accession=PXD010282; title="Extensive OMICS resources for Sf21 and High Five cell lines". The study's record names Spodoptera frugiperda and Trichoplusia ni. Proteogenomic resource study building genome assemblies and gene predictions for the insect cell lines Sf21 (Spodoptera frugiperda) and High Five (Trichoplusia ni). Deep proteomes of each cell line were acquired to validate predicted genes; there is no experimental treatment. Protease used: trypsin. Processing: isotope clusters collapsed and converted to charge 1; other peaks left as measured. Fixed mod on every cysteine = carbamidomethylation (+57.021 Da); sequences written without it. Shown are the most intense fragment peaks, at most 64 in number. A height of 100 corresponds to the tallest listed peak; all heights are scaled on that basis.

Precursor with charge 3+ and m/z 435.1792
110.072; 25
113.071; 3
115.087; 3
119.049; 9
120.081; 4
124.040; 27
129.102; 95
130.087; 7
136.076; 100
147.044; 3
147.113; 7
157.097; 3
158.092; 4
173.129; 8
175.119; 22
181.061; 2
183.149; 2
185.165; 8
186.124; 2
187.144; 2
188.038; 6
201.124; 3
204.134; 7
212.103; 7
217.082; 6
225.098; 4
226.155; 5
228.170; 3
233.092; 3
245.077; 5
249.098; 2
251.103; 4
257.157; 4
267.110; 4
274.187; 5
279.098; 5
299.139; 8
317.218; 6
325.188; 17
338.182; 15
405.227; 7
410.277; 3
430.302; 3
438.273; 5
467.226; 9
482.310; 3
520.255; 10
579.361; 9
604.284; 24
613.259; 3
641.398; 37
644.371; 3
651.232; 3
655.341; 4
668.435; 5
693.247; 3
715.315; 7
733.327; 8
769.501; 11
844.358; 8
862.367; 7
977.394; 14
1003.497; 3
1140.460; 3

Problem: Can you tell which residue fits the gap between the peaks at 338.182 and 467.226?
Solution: Observed difference: 129.044. Matching residue: glutamate (E). Residue mass: 129.043.

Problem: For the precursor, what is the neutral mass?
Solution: 1302.516 Da. Working: subtract the proton mass 1.00728 from the m/z, then multiply by 3.

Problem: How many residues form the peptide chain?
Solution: Number of residues: 9.

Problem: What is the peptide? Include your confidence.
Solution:
* YYDEEHEYR (confident, 99%)

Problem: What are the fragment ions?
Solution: imm Y at 136.076 | imm H at 110.072 | y4 at 604.284 | y1 at 175.119 | y2 at 338.182 | y7 at 977.394 | y3 at 467.226 | y6-H2O at 844.358 | y5 at 733.327 | a2 at 299.139 | y6 at 862.367 | y5-H2O at 715.315 | y1-NH3 at 158.092 | y8 at 1140.460

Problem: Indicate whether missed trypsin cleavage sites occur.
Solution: It has none.

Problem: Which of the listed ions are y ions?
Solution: y1, y2, y3, y4, y5, y6, y7 and y8.

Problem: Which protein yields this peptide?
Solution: Cyclin-dependent kinases regulatory subunit (LOC118266487, A0A2H1WKS4, Spodoptera frugiperda), residues 12 to 20.